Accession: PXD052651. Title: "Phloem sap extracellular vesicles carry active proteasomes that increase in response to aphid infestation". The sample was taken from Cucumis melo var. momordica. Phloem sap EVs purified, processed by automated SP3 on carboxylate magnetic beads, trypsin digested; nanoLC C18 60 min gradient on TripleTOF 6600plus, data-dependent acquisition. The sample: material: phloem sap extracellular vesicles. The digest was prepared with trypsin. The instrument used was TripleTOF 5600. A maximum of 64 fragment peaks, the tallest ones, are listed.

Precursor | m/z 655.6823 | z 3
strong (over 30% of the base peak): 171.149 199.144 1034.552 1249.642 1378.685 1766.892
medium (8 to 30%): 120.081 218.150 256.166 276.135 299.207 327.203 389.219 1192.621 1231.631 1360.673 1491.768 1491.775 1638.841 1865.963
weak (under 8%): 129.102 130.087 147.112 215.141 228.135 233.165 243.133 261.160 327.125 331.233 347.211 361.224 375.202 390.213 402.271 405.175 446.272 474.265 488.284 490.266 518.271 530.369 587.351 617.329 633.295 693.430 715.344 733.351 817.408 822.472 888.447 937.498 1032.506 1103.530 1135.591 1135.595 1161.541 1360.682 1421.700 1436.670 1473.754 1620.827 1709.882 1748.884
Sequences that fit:
1) VVGAFLEGGTPDEYKAIAK, almost certain
Elemental formula: C90H141N21O28 | Error: -0.2 ppm | Backbone bonds with an ion: 18 of 18 | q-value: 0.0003 | Protein's organism: Cucumis melo | Order not shown by the fragments: none
Matched peaks: 120.08 = Imm-F | 129.10 = y1-H2O | 130.09 = y1-NH3 | 147.11 = y1 | 171.15 = a2 | 199.14 = b2 | 215.14 = internal LE-CO | 218.15 = y2 | 228.14 = internal VGA | 233.17 = internal FL-CO | 243.13 = internal LE | 256.17 = b3 | 261.16 = internal FL | 276.14 = internal GAF | 299.21 = a4 | 327.20 = b4 | 331.23 = y3 | 375.20 = internal VGAF | 389.22 = internal GAFL | 402.27 = y4 | 530.37 = y5 | 587.35 = b6 | 693.43 = y6 | 822.47 = y7 | 937.50 = y8 | 1034.55 = y9 | 1135.60 = y10 | 1192.62 = y11 | 1231.63 = y12-H2O | 1249.64 = y12 | 1360.67 = y13-H2O | 1378.69 = y13 | 1473.75 = y14-H2O | 1491.77 = y14 | 1620.83 = y15-H2O | 1638.84 = y15 | 1709.88 = y16 | 1748.88 = y17-H2O | 1766.89 = y17 | 1865.96 = y18